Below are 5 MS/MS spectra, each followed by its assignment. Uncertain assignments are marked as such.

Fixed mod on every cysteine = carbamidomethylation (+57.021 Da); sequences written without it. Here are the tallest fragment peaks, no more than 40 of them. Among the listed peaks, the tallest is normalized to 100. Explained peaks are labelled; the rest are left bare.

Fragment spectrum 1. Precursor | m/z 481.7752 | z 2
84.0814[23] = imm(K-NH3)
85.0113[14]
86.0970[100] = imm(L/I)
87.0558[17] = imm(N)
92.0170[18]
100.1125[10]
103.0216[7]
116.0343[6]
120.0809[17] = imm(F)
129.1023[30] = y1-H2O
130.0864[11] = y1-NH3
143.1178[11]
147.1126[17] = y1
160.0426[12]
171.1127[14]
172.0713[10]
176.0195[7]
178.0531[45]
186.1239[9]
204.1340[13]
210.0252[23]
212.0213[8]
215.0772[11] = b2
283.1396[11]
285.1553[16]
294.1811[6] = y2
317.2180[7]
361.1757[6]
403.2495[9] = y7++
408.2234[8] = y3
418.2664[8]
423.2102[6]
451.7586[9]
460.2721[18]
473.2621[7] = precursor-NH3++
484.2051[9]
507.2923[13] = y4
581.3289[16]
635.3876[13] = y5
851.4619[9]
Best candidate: (carb)-NGIKVNFK, probable
Theoretical neutral mass: 961.5345 Da | Precursor error: +1.4 ppm | Backbone bonds with an ion: 7 of 7 | Protein's organism: Aequorea victoria | Precursor neutral mass: 961.536 Da

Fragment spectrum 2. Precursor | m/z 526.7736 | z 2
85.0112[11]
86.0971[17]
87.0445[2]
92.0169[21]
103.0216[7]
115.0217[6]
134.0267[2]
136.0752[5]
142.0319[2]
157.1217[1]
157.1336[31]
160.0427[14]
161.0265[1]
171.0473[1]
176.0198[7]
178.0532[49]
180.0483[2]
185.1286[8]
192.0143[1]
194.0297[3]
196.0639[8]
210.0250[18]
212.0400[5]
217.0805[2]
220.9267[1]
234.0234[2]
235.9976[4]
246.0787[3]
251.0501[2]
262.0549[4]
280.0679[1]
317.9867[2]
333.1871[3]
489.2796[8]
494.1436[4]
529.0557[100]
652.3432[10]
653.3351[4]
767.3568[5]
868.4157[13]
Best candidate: no confident match
Precursor neutral mass: 1051.533 Da

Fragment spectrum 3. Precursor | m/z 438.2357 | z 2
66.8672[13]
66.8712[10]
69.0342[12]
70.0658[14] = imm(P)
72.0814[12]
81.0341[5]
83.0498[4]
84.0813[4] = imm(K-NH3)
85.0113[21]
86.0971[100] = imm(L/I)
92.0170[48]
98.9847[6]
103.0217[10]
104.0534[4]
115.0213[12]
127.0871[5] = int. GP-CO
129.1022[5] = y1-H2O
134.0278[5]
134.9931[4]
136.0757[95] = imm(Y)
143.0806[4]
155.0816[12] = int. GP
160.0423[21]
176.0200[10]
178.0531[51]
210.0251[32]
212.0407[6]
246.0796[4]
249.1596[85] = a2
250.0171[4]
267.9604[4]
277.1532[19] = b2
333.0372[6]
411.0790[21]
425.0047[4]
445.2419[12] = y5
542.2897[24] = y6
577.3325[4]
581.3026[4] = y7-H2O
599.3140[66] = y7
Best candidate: LYGPPGSGK, possible
Precursor neutral mass: 874.457 Da

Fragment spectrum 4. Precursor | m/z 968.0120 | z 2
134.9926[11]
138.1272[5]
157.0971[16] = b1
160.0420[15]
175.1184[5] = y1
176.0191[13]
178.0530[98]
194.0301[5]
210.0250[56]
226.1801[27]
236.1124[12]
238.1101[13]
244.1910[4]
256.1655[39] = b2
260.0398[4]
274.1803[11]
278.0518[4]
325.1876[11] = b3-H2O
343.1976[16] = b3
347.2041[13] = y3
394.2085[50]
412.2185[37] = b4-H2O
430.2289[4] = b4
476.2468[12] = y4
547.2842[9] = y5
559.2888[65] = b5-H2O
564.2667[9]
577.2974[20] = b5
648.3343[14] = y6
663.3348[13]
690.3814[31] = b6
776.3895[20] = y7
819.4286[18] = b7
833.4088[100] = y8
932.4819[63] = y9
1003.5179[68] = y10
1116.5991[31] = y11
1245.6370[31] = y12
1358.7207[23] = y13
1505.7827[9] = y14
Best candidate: (carb)-LVSSFLEIAVGQTAETAR, probable
Theoretical neutral mass: 1934.0109 Da | Precursor error: -0.8 ppm | Backbone bonds with an ion: 16 of 17 | Precursor neutral mass: 1934.009 Da

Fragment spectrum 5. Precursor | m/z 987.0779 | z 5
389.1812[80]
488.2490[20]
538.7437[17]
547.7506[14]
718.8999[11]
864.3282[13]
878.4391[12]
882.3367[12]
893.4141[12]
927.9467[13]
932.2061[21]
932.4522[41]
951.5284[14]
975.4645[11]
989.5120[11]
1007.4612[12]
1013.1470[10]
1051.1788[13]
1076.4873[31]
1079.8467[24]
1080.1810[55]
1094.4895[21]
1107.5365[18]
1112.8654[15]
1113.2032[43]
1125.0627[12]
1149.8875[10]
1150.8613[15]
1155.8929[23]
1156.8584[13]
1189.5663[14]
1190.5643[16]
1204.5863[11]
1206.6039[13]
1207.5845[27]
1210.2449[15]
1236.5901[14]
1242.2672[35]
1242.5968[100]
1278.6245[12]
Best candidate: unassigned
Precursor neutral mass: 4930.353 Da

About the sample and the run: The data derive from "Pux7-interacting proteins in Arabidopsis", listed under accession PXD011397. The sample analysed here came from Arabidopsis thaliana. Conditions of this sample: material: seedlings; medium: liquid GM medium; extract: GFP-Trap pull-down eluate. Digestion enzyme: trypsin. The mass spectrometer used was Q Exactive, with HCD as the fragmentation method.